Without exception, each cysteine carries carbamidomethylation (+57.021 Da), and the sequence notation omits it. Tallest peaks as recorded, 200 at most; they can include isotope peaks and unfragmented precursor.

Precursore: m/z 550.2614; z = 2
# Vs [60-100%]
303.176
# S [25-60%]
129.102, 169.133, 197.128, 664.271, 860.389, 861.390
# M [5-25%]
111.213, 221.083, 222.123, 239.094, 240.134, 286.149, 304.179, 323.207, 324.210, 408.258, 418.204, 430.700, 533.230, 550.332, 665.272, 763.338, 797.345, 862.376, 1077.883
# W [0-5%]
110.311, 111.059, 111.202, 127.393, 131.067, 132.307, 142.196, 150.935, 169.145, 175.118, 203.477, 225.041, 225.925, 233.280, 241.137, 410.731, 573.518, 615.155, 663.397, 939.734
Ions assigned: {"175.118": "y1 +R", "303.176": "y2 +Q", "418.204": "y3 +D", "533.230": "y4 +D", "664.271": "y5 +M", "763.338": "y6 +V", "860.389": "y7 +P", "430.700": "y7++", "240.134": "b2 +[Gln->pyro-Glu]-QK", "797.345": "b7", "286.149": "y2-NH3", "222.123": "b2-H2O", "169.133": "internal PV-CO", "197.128": "internal PV", "241.137": "b2 iso1", "304.179": "y2 iso1", "665.272": "y5 iso1", "861.390": "y7 iso1"}
Putative peptide: [Gln->pyro-Glu]-QKPVMDDQR (confident)
Formula: C45H74N14O16S
Calculated mass: 1098.5128 Da
Protein match: HLA class II histocompatibility antigen gamma chain (CD74, P04233)
Position in protein: 13-21
Protein's organism: Homo sapiens
Residues the ladder does not order: Q1-K2

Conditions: The sample material stems from Homo sapiens. Spectra were acquired by HCD fragmentation.